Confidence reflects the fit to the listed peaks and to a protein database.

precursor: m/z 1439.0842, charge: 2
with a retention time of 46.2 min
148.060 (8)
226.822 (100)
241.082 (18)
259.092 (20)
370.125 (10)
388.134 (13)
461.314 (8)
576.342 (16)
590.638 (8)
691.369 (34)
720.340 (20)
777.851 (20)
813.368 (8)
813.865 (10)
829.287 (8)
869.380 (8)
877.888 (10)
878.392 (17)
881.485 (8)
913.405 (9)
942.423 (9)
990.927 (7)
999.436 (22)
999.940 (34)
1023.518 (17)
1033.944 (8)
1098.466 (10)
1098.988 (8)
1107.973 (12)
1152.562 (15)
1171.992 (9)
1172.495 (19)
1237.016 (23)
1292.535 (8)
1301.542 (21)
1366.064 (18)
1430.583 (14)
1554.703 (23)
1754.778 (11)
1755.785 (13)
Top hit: [TMTpro]-RDDFANETADDAEAGDSEEEEEE (near certain)
Share of listed intensity explained: 60%
Bonds covered: 12 of 22
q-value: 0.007
What each peak is: y1 148.060, y2-H2O 259.092, y3-H2O 388.134, b1 461.314, b2 576.342, b3 691.369, b11 2+ 777.851, b12 2+ 813.368, b12 2+ isotope 813.865, b13-NH3 2+ 869.380, b13 2+ 877.888, b13 2+ isotope 878.392, b14 2+ 913.405, b16-NH3 2+ 990.927, b16 2+ 999.436, b16 2+ isotope 999.940, b6 1023.518, b17-H2O 2+ 1033.944, b18-H2O 2+ 1098.466, b7 1152.562, b19 2+ 1171.992, b19 2+ isotope 1172.495, b21-NH3 2+ 1292.535, p-NH3 2+ 1430.583, b11 1554.703, b13 1754.778, b13 isotope 1755.785

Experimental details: The sample was digested using trypsin. Spectra were acquired on Orbitrap Fusion Lumos.